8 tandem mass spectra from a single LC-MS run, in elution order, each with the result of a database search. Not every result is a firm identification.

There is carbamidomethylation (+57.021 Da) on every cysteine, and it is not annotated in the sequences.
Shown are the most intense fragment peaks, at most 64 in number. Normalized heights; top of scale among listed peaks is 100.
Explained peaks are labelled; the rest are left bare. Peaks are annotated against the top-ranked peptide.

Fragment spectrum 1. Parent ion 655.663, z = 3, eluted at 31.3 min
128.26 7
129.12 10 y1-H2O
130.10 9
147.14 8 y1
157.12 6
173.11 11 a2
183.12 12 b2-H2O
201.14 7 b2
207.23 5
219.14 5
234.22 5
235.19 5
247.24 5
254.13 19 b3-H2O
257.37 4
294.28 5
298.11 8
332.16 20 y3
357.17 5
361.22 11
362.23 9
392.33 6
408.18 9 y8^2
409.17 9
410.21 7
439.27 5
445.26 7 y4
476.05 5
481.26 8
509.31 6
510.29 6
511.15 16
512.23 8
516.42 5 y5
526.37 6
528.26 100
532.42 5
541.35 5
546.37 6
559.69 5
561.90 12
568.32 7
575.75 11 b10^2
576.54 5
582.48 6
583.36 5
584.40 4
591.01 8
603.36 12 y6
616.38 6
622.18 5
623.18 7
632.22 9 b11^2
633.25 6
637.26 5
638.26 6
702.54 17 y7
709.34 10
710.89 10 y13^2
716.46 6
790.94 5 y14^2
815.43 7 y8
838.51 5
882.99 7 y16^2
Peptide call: VTALCHCNGHLVSAIGQK
ID confidence: 99%
Alternative assignments: none found
Molecular formula: C82H137N27O25S2 | Intensity explained: 32% | Bonds covered: 10 of 17 | Source protein: Cleavage and polyadenylation specificity factor subunit 1 (CPSF1, Q10570) | Protein positions: 1172-1189 | Residues whose order the peaks leave open: V1-T2, A3-L4, H6-H10, G16-Q17

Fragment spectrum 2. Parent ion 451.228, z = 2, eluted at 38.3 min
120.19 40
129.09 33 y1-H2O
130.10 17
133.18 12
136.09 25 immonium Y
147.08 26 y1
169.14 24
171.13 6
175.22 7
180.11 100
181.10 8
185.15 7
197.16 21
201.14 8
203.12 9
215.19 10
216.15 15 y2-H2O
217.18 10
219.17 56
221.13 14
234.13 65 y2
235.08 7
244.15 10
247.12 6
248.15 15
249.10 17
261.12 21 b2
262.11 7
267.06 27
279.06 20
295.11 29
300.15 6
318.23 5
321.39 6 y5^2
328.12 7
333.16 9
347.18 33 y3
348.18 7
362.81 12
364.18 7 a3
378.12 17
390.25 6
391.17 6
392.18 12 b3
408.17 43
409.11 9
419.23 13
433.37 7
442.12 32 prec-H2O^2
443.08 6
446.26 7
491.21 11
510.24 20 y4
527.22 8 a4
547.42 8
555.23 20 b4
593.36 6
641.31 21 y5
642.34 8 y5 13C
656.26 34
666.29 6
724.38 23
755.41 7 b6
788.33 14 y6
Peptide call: LM[Oxidation]MYISK
ID confidence: 99%
Alternative assignments: none found
Molecular formula: C40H68N8O11S2 | Intensity explained: 34% | Bonds covered: 6 of 6 | Source protein: Elongation factor 2 (EEF2, P13639) | Protein positions: 394-400 | Residues whose order the peaks leave open: none

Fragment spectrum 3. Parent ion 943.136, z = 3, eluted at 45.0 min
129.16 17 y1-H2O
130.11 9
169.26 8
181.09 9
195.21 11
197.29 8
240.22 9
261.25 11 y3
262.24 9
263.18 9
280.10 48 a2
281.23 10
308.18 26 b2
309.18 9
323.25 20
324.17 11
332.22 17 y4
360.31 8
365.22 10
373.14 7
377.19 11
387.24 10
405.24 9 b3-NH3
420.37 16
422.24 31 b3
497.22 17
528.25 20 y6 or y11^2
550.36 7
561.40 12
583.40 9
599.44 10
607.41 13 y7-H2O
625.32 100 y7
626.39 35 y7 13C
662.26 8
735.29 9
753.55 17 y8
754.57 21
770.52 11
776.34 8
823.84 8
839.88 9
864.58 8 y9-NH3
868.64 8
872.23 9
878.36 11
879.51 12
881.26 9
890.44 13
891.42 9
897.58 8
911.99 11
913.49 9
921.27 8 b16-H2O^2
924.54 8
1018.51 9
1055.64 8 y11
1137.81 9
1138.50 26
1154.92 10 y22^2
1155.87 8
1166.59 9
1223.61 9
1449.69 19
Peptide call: CFNPPPKPEPFQFGQSSQKPPVAGGK isolated at M+1
ID confidence: 90%
Alternative assignments: none found
Molecular formula: C129H192N34O36S | Intensity explained: 43% | Bonds covered: 8 of 25 | Source protein: Phosphorylated adapter RNA export protein (PHAX, Q9H814) | Protein positions: 87-112 | Residues whose order the peaks leave open: C1-F2, P5-Q15, S16-Q18, P20-V22, G24-K26

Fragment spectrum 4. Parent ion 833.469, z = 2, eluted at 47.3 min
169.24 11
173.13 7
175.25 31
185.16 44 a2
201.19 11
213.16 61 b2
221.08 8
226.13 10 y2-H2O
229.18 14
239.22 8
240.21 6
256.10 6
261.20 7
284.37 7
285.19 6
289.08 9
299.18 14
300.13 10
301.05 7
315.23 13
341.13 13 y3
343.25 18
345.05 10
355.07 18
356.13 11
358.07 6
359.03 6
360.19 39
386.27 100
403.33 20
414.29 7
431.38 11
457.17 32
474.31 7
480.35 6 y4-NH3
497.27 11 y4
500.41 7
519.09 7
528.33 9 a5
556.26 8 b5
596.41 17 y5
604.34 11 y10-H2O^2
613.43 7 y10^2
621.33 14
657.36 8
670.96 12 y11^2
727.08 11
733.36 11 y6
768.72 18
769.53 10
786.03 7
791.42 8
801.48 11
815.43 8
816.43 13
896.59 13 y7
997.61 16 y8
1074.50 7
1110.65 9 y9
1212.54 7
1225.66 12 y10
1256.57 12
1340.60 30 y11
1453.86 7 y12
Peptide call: LVIN[Deamidated]DLTYHVRPPK
ID confidence: 99%
Alternative assignments: none found
Molecular formula: C77H124N20O21 | Intensity explained: 34% | Bonds covered: 10 of 13 | Source protein: Calcium uniporter protein, mitochondrial (MCU, Q8NE86) | Protein positions: 151-164 | Residues whose order the peaks leave open: L1-V2, P12-K14

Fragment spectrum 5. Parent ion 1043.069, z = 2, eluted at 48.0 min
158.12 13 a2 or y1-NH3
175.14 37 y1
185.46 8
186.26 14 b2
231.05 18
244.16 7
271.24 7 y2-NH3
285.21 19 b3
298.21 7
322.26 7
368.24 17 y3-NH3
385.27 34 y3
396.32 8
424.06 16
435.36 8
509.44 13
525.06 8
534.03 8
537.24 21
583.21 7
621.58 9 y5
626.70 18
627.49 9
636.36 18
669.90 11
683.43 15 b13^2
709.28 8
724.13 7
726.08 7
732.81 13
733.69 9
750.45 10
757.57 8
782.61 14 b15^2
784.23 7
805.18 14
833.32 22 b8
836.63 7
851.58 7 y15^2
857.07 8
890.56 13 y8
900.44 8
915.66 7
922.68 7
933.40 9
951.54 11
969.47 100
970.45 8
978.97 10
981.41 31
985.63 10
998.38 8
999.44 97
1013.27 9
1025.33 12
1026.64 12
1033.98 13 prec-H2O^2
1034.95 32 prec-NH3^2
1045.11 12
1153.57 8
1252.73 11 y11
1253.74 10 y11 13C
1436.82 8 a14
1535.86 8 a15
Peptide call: NAVVQGLEQPHGLVVHPLR with a sodium ion in place of a proton (+21.982 Da) (unlocalised)
ID confidence: 90%
Alternative assignments: none found
Source protein: Prolow-density lipoprotein receptor-related protein 1 (LRP1, Q07954) | Protein positions: 1695-1713

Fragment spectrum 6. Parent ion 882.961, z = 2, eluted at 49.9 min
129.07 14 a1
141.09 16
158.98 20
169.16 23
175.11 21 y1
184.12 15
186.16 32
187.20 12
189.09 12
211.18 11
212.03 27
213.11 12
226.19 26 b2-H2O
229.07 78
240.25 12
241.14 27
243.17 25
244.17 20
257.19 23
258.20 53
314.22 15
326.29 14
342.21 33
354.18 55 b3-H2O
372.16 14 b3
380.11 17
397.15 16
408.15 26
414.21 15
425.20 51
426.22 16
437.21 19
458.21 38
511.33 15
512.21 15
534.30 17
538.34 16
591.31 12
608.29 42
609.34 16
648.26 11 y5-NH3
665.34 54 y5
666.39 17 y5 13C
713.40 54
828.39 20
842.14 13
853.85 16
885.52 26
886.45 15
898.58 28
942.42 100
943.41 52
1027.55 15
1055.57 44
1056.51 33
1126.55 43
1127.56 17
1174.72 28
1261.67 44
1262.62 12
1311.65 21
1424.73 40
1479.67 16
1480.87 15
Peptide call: RSKLGESQTLQQFSR
ID confidence: 25%
Alternative assignments: EGPVLATSSGAGVFKMGR isolated at M+1 (confidence 10%)
More than one sequence is compatible with the scan.

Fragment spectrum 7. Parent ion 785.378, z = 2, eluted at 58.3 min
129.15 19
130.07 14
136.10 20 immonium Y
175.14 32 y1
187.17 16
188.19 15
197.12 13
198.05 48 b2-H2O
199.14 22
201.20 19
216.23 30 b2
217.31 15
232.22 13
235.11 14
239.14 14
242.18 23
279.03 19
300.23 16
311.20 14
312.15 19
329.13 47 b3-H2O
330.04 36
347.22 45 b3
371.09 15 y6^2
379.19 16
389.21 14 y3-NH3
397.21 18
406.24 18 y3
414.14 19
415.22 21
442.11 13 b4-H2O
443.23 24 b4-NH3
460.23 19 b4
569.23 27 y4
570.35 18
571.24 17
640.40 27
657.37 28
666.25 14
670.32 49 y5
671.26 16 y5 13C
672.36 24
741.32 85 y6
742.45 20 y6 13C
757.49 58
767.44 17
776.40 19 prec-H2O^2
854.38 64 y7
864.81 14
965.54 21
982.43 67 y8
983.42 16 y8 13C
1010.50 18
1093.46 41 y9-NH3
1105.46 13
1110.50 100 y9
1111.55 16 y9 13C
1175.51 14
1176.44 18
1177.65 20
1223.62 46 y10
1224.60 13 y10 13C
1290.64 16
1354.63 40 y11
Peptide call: QSMIQQLATYCAR
ID confidence: 99%
Alternative assignments: none found
Molecular formula: C65H108N20O21S2 | Intensity explained: 57% | Bonds covered: 10 of 12 | Source protein: Probable ATP-dependent RNA helicase DDX56 (DDX56, Q9NY93) | Protein positions: 99-111 | Residues whose order the peaks leave open: Q1-S2, C11-A12

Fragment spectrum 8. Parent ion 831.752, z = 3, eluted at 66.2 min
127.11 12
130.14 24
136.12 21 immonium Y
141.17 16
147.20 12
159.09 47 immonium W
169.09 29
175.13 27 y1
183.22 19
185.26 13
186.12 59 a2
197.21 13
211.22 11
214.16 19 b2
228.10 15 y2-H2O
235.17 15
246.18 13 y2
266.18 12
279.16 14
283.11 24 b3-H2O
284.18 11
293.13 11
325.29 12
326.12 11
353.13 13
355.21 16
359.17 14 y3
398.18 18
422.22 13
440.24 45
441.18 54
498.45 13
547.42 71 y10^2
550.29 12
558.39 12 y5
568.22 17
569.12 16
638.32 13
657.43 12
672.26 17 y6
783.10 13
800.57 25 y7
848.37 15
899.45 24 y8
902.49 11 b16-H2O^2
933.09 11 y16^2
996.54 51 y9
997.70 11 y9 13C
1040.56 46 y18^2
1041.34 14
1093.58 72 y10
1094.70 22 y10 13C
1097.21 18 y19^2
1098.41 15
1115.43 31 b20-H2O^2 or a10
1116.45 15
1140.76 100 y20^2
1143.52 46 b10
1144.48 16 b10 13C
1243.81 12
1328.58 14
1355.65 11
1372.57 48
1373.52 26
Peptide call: NVSINTVTYEWAPPVQNQALAR and a sodium ion in place of a proton (+21.982 Da), position not fixed by the fragments
ID confidence: 90%
Alternative assignments: none found
Source protein: Testin (TES, Q9UGI8) | Protein positions: 103-124

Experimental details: Derived from Homo sapiens. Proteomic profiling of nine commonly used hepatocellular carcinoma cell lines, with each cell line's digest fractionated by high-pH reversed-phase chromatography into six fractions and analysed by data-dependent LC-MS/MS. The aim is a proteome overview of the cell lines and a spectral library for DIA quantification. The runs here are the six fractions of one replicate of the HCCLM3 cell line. Digested with trypsin. Acquisition details: instrument Q Exactive HF, fragmentation HCD. MS2 resolution: low (0.5 m/z tolerance).